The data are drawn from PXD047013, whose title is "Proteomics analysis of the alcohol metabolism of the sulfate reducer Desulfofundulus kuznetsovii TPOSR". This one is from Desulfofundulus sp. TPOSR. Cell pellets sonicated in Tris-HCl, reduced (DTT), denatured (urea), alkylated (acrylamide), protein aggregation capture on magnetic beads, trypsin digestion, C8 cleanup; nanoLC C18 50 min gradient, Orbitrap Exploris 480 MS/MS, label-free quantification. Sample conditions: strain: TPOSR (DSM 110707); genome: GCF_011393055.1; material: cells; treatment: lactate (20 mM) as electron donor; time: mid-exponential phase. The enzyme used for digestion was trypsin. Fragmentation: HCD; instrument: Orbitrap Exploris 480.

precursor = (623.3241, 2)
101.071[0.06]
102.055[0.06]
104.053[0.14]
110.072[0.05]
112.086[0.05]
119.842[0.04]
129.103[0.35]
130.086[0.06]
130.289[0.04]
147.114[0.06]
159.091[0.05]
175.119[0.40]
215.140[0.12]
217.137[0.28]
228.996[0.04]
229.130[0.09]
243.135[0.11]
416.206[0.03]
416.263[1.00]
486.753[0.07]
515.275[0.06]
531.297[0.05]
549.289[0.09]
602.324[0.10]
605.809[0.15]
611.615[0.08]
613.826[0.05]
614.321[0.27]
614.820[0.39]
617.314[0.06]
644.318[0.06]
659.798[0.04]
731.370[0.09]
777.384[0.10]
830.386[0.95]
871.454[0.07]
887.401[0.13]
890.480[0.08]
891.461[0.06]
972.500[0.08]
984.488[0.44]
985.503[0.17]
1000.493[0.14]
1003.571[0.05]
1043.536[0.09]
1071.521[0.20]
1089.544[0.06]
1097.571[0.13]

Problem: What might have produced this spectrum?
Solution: MLGGREADGLAR, probability 99%

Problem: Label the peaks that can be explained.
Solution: 102.055 -> imm. E | 104.053 -> imm. M | 112.086 -> imm. R-NH3 | 175.119 -> y1 | 217.137 -> a2 | 229.130 -> y2-NH3 | 416.263 -> y4 | 515.275 -> b5 | 531.297 -> y5 | 549.289 -> y11-NH3²⁺ | 602.324 -> y6 | 614.321 -> p-H2O²⁺ | 614.820 -> p-NH3²⁺ | 644.318 -> b6 | 731.370 -> y7 | 830.386 -> b8 | 887.401 -> b9 | 972.500 -> a10 | 984.488 -> y10-NH3 | 1000.493 -> b10 | 1043.536 -> a11 | 1071.521 -> b11 | 1097.571 -> y11-NH3